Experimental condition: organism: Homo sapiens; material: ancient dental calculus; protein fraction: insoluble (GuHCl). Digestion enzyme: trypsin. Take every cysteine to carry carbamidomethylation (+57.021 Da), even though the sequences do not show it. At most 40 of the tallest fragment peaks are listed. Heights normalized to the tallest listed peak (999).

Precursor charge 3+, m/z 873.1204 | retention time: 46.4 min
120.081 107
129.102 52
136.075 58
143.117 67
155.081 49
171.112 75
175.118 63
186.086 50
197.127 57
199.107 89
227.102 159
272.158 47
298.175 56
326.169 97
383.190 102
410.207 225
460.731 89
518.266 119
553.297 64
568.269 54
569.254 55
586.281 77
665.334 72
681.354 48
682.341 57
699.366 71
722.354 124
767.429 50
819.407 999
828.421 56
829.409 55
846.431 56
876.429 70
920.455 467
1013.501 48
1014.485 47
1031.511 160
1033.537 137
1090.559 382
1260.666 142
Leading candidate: IASSNARFGQPEVGLGITPGFGGTQR
Assignment confidence: fairly high, 90%
Elemental formula: C114H181N35O36
Calculated mass: 2616.3408 Da
Mass error: -0.6 ppm
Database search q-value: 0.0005
Residues whose order the peaks leave open: I1-S3, S4-V13, G14-L15, G22-Q25
Fragment annotation:
175.118: y1
518.266: y5
665.334: y6
722.354: y7
819.407: y8
410.207: y8++
920.455: y9
460.731: y9++
1033.537: y10
1090.559: y11
1260.666: y13
272.158: b3
143.117: int. GL-CO
155.081: int. PG
171.112: int. GL
186.086: int. NA
199.107: int. TP
227.102: int. PE
326.169: int. PEV
383.190: int. PEVG
553.297: int. PEVGLG
120.081: immonium F